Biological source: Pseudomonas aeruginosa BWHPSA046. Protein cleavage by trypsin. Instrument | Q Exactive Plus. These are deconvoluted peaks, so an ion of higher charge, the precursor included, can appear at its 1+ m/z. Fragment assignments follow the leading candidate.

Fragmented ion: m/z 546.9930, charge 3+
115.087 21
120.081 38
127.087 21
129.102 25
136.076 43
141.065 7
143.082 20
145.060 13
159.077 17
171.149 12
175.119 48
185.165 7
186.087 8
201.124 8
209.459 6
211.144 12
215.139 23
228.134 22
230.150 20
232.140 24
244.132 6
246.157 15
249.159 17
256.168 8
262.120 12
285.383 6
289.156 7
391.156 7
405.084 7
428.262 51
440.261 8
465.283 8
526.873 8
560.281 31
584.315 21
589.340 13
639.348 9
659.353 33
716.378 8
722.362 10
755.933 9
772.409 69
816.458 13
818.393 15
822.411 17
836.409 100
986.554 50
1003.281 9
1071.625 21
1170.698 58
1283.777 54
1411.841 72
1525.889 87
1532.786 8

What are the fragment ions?
y1 at 175.119, b2 at 228.134, y4-H2O^2 at 244.132, y7 at 816.458, y9 at 1071.625, y10 at 1170.698, y11 at 1283.777, y12 at 1411.841, y13 at 1525.889

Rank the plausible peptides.
INQLVVRPTLQTTR
Posterior probability: 98%

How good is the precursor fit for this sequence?
The theoretical value, m/z 546.9932, yields a relative error of -0.3 ppm.

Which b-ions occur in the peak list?
b2.

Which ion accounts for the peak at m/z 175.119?
The m/z 175.119 peak is y1, meaning the last residue (R), charge 1+.